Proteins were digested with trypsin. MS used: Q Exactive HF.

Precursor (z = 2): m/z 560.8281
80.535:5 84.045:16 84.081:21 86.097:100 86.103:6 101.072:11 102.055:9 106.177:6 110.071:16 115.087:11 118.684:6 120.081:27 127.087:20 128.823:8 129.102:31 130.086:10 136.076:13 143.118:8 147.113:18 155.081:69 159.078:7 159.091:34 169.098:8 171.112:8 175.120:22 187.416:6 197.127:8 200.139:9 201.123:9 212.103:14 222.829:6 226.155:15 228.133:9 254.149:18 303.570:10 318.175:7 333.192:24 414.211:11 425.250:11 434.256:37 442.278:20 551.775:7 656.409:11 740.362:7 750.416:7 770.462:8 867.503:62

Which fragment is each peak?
{"175.120": "y1", "442.278": "y4", "656.409": "y6", "867.503": "y8", "434.256": "y8++", "155.081": "b2", "254.149": "b3", "425.250": "y4-NH3", "333.192": "b4-H2O", "127.087": "a2", "226.155": "a3", "143.118": "int GL-CO", "171.112": "int GL", "197.127": "int PV", "212.103": "int PN", "86.097": "imm(L/I)"}

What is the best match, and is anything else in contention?
GPVPNTLPGLR (confident)

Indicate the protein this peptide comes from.
Tensin 2 (TNS2, A0AAA9RZF9), residues 1086 to 1096.

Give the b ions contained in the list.
b2 and b3.